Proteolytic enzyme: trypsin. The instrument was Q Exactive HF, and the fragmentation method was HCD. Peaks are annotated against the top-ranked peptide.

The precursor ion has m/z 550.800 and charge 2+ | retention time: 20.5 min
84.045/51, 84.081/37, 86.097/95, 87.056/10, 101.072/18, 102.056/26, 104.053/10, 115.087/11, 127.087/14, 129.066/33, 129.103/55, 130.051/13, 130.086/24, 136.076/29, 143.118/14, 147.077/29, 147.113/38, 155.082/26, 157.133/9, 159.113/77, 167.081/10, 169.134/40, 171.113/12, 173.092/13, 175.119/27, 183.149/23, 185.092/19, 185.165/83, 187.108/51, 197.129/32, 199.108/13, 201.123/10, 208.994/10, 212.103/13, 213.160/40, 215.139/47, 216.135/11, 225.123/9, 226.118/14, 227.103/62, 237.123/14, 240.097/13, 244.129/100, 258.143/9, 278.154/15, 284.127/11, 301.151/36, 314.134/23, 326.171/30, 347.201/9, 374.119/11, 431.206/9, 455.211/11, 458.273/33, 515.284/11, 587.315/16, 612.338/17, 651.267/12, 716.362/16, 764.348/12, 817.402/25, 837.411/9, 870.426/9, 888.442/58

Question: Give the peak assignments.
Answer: {"175.12": "y1", "458.27": "y4", "587.32": "y5", "716.36": "y6", "817.40": "y7", "888.44": "y8", "213.16": "b2", "870.43": "y8-H2O", "185.17": "a2", "314.13": "int. EPS", "84.05": "imm. E-H2O", "86.10": "imm. L/I", "102.06": "imm. E"}

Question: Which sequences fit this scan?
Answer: VLATEEPSVR - 99%

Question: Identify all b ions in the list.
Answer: b2.

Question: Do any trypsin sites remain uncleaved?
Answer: The peptide contains none.

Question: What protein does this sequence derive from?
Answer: Sepiapterin reductase (SPR, A0ABI7XKL8), residues 189 to 198.

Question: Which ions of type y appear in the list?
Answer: y1, y4, y5, y6, y7 and y8.